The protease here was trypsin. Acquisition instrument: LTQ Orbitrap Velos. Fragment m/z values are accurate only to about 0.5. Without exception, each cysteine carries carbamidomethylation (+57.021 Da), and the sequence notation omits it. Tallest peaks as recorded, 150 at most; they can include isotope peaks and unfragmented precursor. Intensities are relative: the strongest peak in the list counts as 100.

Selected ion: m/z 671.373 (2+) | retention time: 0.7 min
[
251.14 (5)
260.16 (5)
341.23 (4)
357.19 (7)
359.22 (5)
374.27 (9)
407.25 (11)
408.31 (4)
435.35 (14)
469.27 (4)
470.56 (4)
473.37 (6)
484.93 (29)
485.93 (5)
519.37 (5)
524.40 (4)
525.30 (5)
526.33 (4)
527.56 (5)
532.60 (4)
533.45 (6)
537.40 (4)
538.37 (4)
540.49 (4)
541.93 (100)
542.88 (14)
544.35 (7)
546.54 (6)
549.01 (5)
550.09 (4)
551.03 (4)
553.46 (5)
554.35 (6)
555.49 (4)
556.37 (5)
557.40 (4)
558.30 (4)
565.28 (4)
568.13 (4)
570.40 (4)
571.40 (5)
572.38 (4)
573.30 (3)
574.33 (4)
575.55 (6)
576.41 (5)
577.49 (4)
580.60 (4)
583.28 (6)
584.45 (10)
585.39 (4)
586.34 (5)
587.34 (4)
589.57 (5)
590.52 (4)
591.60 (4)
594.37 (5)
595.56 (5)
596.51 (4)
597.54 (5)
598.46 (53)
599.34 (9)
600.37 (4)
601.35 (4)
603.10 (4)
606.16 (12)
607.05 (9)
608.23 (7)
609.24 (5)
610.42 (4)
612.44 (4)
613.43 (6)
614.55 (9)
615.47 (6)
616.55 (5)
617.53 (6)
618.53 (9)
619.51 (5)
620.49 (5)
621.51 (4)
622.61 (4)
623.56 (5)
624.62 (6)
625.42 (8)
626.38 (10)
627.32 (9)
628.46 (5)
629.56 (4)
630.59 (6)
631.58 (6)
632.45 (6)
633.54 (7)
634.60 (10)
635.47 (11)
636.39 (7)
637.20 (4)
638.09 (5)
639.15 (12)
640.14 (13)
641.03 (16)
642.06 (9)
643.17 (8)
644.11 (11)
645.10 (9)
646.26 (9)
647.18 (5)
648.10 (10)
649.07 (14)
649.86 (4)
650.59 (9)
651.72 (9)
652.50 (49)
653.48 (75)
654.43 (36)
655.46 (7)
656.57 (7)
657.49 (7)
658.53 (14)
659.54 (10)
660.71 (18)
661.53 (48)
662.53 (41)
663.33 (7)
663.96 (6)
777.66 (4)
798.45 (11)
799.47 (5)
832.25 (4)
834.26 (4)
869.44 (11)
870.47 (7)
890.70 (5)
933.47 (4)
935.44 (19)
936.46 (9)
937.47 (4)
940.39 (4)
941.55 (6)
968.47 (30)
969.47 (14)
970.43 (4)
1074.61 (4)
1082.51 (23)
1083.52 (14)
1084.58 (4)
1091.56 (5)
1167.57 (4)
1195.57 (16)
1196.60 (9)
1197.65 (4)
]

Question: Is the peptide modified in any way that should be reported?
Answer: No.

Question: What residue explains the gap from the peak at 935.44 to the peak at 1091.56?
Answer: They sit 156.12 apart, and that matches arginine (R) (residue mass 156.10).

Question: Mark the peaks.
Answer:
260.16: y2
374.27: y3
544.35: y5
935.44: y8
1091.56: y9
251.14: b2
407.25: b3
798.45: b6
869.44: b7
435.35: b7++
968.47: b8
1082.51: b9
541.93: b9++
1195.57: b10
598.46: b10++
357.19: y3-NH3
408.31: b3 iso1
799.47: b6 iso1
870.47: b7 iso1
936.46: y8 iso1
969.47: b8 iso1
1083.52: b9 iso1
1196.60: b10 iso1

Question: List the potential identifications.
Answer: LHRPYMAVNIK
Match confidence: secure, 99%

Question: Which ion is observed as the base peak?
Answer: For m/z 541.93, the assignment is b9++: the first 9 residues (LHRPYMAVN), charge 2+.

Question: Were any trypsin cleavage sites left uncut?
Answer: Missed sites: 0.